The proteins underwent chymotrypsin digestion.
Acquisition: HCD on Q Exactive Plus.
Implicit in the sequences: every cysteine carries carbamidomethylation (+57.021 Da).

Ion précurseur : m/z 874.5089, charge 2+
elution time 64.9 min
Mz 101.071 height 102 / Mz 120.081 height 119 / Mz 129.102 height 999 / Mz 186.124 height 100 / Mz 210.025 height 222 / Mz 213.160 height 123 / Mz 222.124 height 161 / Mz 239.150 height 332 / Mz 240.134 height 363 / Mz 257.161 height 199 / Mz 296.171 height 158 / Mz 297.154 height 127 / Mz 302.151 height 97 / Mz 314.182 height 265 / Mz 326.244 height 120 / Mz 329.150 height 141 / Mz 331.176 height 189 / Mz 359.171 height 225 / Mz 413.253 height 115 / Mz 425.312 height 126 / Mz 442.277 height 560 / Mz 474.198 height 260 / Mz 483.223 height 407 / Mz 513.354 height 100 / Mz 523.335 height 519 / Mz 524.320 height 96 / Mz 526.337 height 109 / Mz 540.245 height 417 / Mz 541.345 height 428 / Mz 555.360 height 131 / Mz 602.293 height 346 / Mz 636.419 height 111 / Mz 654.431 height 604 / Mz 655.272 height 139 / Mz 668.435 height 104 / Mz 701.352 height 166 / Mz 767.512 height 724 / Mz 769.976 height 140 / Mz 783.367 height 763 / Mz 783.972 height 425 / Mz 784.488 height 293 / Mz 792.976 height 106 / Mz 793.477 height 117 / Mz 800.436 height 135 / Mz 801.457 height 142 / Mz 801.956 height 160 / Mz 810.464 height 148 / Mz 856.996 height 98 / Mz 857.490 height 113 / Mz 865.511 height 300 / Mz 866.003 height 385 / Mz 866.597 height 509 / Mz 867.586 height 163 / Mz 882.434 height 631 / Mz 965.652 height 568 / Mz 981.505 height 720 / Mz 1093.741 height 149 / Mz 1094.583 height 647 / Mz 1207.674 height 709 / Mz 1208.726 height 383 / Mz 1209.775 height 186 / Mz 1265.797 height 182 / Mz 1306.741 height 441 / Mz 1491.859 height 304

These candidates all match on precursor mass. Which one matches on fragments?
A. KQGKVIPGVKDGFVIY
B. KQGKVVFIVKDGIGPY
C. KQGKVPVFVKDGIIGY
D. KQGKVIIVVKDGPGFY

KQGKVIIVVKDGPGFY, candidate D. Matched b and y ions by option: 11 for A, 9 for B, 9 for C and 22 for D.

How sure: 99%
Marked peaks: 329.150 y(2)+; 483.223 y(4)+; 540.245 y(5)+; 655.272 y(6)+; 783.367 y(7)+; 882.434 y(8)+; 981.505 y(9)+; 1094.583 y(10)+; 1207.674 y(11)+; 1306.741 y(12)+; 1491.859 y(14)+; 810.464 y(15)++; 257.161 b(2)+; 314.182 b(3)+; 442.277 b(4)+; 541.345 b(5)+; 654.431 b(6)+; 767.512 b(7)+; 965.652 b(9)+; 1093.741 b(10)+; 1265.797 b(12)+; 783.972 b(15)++; 801.457 y(15)-H2O++; 239.150 b(2)-H2O+; 240.134 b(2)-NH3+; 296.171 b(3)-H2O+; 297.154 b(3)-NH3+; 523.335 b(5)-H2O+; 524.320 b(5)-NH3+; 636.419 b(6)-H2O+; 513.354 a(5)+; 865.511 precursor-H2O++; 866.003 precursor-NH3++; 186.124 GK internal; 213.160 VI internal; 302.151 PGF internal; 326.244 VII internal; 359.171 GPGF internal; 413.253 QGKV internal; 425.312 VIIV internal; 101.071 immonium Q; 120.081 immonium F; 801.956 y(15)-H2O++ isotope